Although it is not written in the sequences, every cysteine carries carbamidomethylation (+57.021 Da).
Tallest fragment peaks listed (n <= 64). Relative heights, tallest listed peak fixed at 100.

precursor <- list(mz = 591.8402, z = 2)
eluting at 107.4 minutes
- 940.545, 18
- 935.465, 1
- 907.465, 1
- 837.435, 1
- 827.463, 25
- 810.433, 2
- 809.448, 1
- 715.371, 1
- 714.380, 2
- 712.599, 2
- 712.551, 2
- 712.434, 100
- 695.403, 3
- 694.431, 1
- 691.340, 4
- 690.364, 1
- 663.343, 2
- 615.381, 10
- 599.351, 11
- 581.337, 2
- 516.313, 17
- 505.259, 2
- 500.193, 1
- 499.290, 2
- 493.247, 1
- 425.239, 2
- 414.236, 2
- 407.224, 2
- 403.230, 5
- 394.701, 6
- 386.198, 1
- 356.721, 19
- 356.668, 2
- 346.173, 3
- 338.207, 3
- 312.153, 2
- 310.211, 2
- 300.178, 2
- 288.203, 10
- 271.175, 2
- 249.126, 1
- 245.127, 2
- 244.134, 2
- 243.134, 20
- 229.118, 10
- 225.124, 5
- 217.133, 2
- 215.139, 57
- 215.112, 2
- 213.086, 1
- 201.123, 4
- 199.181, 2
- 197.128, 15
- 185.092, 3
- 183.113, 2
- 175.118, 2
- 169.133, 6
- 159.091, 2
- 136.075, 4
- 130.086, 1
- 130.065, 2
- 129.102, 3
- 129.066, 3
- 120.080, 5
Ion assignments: internal PV-CO (169.133) | internal DP-CO (185.092) | internal PV (197.128) | internal ID-CO (201.123) | internal DP (213.086) | a2 (215.139) | b2-H2O (225.124) | internal ID (229.118) | b2 (243.134) | y2-NH3 (271.175) | y2 (288.203) | internal PVL (310.211) | internal DPV (312.153) | b3-H2O (338.207) | y6²⁺ (356.721) | y3 (403.230) | y7²⁺ (414.236) | internal IDPV (425.239) | y4-NH3 (499.290) | y4 (516.313) | internal PVLDR (581.337) | y5 (615.381) | y6-NH3 (695.403) | y6 (712.434) | y7-H2O (809.448) | y7-NH3 (810.433) | y7 (827.463) | y8 (940.545)
Possible identities: {"EIIDPVLDRI": 0.99}
Mods: none
Theoretical neutral mass: 1181.6656 Da
Error: +0.2 ppm
Bond coverage: 7 of 9
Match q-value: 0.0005
Source protein: Tubulin alpha-4A chain (TUBA4A, P68366)
Taxon: Homo sapiens
Observed mass: 1181.666 Da
Specificity: one end was not made by the enzyme

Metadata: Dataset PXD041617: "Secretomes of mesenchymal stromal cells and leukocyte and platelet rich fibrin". The sample under study is from Homo sapiens. Cleavage enzyme: trypsin. The peptide ions were fragmented by HCD; the mass spectrometer was LTQ Orbitrap Elite.